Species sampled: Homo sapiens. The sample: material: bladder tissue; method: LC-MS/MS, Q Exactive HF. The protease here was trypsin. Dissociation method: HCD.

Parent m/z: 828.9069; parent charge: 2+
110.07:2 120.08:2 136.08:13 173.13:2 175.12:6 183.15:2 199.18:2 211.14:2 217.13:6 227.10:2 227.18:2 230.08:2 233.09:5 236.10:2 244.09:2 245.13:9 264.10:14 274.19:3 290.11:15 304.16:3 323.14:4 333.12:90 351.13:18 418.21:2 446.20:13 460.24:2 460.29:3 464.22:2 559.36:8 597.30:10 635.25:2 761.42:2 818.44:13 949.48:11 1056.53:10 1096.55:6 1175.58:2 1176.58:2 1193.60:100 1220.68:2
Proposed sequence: (+43.01)-GYSIPFMGSDVSVVR
Certainty: firm
Modifications: carbamylation on the N-terminus
Elemental formula: C73H113N19O23S
Calculated mass: 1655.7977 Da
Error: +0.9 ppm
Protein match: Saccharopine dehydrogenase-like oxidoreductase (SCCPDH, Q8NBX0)
Residues: 243-257
Measured neutral mass: 1655.799 Da
Ions assigned:
mz,ion
1193.60,y11
333.12,b3-H2O
351.13,b3
264.10,b2
818.44,y8
446.20,b4-H2O
136.08,immonium Y
949.48,y9
597.30,y11(2+)
245.13,PF internal
559.36,y5
217.13,PF-CO internal
175.12,y1
1096.55,y10
323.14,a3
274.19,y2
460.29,y4
1176.58,y11-NH3
761.42,y7
464.22,b4
1175.58,y11-H2O
183.15,IP-CO internal
120.08,immonium F
211.14,IP internal
236.10,a2
635.25,PFMGSD internal